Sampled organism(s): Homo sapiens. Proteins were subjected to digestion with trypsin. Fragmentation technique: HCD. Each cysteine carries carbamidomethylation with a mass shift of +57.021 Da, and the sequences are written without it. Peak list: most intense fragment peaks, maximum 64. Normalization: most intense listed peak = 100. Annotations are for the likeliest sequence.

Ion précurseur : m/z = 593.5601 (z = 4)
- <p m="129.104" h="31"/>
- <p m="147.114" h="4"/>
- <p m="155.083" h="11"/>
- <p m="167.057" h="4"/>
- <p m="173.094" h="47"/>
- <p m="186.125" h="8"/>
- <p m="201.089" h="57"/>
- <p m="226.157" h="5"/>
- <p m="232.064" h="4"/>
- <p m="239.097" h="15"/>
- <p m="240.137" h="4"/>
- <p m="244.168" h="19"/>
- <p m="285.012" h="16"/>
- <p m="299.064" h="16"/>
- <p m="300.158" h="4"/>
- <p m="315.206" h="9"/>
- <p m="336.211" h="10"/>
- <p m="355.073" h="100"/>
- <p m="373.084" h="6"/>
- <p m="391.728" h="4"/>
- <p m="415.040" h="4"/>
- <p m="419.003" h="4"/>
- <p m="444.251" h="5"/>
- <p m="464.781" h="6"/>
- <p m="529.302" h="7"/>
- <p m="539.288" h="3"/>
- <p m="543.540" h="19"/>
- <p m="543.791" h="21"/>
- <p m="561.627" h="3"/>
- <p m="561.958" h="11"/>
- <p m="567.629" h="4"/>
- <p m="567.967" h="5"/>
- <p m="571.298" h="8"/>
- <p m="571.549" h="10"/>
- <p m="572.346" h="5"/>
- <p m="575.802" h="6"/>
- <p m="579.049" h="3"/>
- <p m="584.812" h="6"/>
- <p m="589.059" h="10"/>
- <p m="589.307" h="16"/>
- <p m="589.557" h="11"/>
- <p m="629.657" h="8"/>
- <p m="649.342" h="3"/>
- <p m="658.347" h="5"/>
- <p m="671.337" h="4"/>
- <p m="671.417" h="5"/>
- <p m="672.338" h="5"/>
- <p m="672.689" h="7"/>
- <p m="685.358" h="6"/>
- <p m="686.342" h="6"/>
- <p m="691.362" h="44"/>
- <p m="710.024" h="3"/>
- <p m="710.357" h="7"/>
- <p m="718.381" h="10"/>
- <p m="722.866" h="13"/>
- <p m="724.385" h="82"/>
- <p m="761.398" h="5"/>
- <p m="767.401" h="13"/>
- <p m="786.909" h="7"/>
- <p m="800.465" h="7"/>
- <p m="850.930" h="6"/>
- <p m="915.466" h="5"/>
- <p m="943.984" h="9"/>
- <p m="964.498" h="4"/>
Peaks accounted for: y1 = 147.114, y2 = 244.168, y3 = 315.206, y4 = 444.251, y5 = 572.346, y6 = 671.417, y6++ = 336.211, y7 = 800.465, y8++ = 464.781, y9++ = 529.302, y11++ = 658.347, y12++ = 722.866, y13++ = 786.909, y14+++ = 567.629, y15++ = 915.466, y16++ = 943.984, y16+++ = 629.657, y18+++ = 691.362, y19+++ = 724.385, y19++++ = 543.540, y20+++ = 767.401, y20++++ = 575.802, b2 = 201.089, b3 = 300.158, b7 = 671.337, b17++ = 964.498, b18+++ = 686.342, b19+++ = 710.024, y1-H2O = 129.104, y2-H2O = 226.157, y7-H2O++ = 391.728, y10-H2O++ = 584.812, y11-H2O++ = 649.342, a2 = 173.094, precursor-H2O++++ = 589.059, precursor-NH3++++ = 589.307, int(GK) = 186.125, y19++++ iso1 = 543.791, y14+++ iso1 = 567.967, precursor-NH3++++ iso1 = 589.557, b19+++ iso1 = 710.357
Call: AEVGKGEQKEEEEKEVKEAPK - 0.99
Mods: none; Intensity explained: 68%; Backbone bonds with an ion: 18 of 20; Precursor neutral mass: 2370.211 Da